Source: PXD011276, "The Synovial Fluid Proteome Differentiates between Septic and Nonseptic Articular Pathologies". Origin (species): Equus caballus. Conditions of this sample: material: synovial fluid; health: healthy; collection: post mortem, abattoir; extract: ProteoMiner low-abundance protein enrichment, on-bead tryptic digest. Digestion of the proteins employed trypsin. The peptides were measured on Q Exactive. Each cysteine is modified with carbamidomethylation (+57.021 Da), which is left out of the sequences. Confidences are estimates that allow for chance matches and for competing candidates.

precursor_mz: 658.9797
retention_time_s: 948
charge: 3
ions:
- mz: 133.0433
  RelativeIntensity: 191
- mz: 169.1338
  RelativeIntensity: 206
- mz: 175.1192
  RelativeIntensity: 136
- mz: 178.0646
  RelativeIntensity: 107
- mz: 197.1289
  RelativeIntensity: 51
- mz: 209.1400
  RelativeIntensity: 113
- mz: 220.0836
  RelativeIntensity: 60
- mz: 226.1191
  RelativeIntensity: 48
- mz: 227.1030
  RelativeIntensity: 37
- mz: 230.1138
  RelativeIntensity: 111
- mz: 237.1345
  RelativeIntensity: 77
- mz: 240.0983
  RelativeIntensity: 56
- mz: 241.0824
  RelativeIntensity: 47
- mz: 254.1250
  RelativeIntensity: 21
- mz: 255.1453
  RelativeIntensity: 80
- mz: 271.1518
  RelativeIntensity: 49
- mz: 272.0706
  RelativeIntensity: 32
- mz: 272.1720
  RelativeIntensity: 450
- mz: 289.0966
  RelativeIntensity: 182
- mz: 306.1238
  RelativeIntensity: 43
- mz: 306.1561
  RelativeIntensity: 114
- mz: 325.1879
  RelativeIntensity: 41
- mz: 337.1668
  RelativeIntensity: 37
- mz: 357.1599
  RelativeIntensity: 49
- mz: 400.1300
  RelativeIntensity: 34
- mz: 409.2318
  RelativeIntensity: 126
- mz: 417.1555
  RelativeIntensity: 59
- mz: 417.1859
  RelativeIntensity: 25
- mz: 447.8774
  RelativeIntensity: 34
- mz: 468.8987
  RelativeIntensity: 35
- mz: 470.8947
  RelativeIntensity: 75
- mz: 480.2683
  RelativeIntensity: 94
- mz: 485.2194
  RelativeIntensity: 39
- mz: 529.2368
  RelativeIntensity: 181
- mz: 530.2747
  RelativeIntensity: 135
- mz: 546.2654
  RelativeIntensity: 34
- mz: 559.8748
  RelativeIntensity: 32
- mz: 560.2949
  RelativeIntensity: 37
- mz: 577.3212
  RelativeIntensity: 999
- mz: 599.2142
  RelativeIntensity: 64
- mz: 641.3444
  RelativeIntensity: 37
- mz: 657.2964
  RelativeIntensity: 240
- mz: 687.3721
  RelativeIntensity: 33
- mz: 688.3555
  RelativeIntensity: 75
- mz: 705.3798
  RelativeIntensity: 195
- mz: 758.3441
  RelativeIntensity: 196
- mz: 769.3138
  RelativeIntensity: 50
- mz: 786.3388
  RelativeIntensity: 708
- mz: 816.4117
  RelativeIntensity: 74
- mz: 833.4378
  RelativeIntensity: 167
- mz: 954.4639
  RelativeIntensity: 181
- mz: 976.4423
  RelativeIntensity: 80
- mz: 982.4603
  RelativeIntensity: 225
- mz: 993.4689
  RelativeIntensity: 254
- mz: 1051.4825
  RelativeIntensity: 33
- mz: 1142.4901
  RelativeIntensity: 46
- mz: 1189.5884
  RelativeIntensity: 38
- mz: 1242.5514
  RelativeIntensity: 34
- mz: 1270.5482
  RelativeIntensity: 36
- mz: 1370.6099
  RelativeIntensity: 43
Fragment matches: 133.0433 [imm(C(cam))]; 169.1338 [int(PV-28)]; 175.1192 [y1]; 197.1289 [int(PV)]; 226.1191 [int(QP)]; 227.1030 [int(EP)]; 254.1250 [b2-17]; 255.1453 [y2-17]; 271.1518 [b2]; 272.1720 [y2]; 289.0966 [int(CQ)]; 306.1561 [int(PAH)]; 357.1599 [int(PVC)]; 409.2318 [y3]; 417.1555 [int(CQQ)]; 480.2683 [y4]; 485.2194 [int(PVCQ)]; 529.2368 [b4]; 560.2949 [y5-17]; 577.3212 [y5]; 657.2964 [b5]; 688.3555 [y6-17]; 705.3798 [y6]; 758.3441 [a6]; 769.3138 [b6-17]; 786.3388 [b6]; 816.4117 [y7-17]; 833.4378 [y7]; 954.4639 [a8]; 976.4423 [y8-17]; 982.4603 [b8]; 993.4689 [y8]; 1142.4901 [b9]; 1189.5884 [y10]; 1242.5514 [a10]; 1270.5482 [b10]
Leading candidate: NREEQEPVCQQPAHPR
ID confidence: 0.99
Also possible: none
Modified residues: only the fixed ones
Formula: C80H127N29O28S
Calculated monoisotopic mass: 1973.9126 Da
Mass error: +2.4 ppm
Explained intensity: 81%
Bonds covered: 12 of 15
Observed mass: 1973.917 Da
Residues whose order the peaks leave open: N1-R2, P7-V8